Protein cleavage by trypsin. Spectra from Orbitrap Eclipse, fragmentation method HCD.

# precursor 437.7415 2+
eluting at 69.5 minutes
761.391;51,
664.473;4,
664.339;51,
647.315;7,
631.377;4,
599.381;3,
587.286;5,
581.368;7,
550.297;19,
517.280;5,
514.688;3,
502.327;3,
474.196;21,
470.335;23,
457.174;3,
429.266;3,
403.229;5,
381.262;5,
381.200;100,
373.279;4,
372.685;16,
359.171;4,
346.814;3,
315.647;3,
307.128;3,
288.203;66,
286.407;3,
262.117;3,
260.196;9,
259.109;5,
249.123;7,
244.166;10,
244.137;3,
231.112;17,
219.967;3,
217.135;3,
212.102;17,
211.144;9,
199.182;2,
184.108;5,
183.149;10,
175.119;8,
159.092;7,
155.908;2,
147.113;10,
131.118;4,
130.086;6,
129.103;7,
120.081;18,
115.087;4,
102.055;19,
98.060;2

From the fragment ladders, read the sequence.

Neutral mass 873.468 Da (precursor m/z 437.7415, 2+).

From the C-terminus, the y series, with water plus one proton (19.018) as its origin:
y1 175.119: +156.101 = R
y2 288.203: +113.084 = L/I
y3 403.229: +115.026 = D
y4 550.297: +147.068 = F
y5 664.339: +114.042 = N
y6 761.391: +97.052 = P
The gap from the last y ion to the whole peptide (MH+) is 113.08, which corresponds to L/I

b series, read from the N-terminus, beginning at a proton (1.007):
b2 211.144: +210.137 = a gap that could be L/I + P
b ion 587.286: +376.142 = unidentified residues
From the last b ion up to MH+ less water: 269.18 = a gap that could be L/I + R

The peptide in the match is IPNFDIR, at 873.471 Da by calculation. The ladders do not distinguish L from I.

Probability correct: 99%
Fragment matches: 120.081: imm(F); 175.119: y1; 183.149: a2; 184.108: int. PN-28; 211.144: b2; 212.102: int. PN; 262.117: int. NF; 288.203: y2; 359.171: int. PNF; 372.685: y6-17(2+); 381.200: y6(2+); 403.229: y3; 474.196: int. PNFD; 550.297: y4; 587.286: b5; 647.315: y5-17; 664.339: y5; 761.391: y6